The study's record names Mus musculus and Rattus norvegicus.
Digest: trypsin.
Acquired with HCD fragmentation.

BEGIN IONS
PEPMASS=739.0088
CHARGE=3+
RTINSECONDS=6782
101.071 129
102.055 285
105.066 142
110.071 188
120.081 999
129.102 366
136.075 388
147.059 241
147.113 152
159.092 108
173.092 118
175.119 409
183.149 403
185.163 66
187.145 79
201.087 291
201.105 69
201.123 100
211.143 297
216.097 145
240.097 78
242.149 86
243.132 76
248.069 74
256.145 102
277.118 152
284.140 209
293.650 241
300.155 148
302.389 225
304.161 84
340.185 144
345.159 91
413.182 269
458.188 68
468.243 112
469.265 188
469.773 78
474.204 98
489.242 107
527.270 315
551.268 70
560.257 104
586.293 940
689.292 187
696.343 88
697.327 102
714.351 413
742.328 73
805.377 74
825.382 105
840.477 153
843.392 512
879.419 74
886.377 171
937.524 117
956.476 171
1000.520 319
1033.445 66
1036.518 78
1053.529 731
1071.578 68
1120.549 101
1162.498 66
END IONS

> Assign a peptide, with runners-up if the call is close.
AEVC(+71.04)PWEFEPLEQPNAER 90%

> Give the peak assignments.
m/z 120.081: F immonium
m/z 586.293: y5
m/z 1053.529: y9
m/z 843.392: y7
m/z 714.351: y6
m/z 175.119: y1
m/z 183.149: int PL-CO
m/z 527.270: y9++
m/z 211.143: int PL
m/z 201.087: b2
m/z 102.055: E immonium
m/z 413.182: int PWE
m/z 293.650: y5++
m/z 284.140: int PW
m/z 689.292: int PWEFE
m/z 956.476: y8
m/z 886.377: b7
m/z 277.118: int EF
m/z 300.155: b3
m/z 340.185: int EPL
m/z 101.071: Q immonium
m/z 173.092: a2
m/z 468.243: int PLEQ
m/z 159.092: W immonium
m/z 489.242: y4
m/z 825.382: y7-H2O
m/z 560.257: int PWEF
m/z 256.145: int PW-CO
m/z 697.327: y6-NH3
m/z 474.204: b4
m/z 696.343: y6-H2O
m/z 304.161: y2
m/z 243.132: int LE
m/z 458.188: int C(+71.04)PW
m/z 1162.498: b9
m/z 1033.445: b8

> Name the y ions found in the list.
y1, y2, y4, y5, y6, y7, y8 and y9.

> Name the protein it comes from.
Metabotropic glycine receptor (Gpr158, Q8C419, Mus musculus), residues 1163 to 1180 (not unique: other genes encoding it, 1).

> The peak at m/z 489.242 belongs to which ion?
Peak at m/z 489.242, assigned y4: the last 4 residues (NAER), charge 1+.

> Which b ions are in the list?
b2, b3, b4, b7, b8 and b9.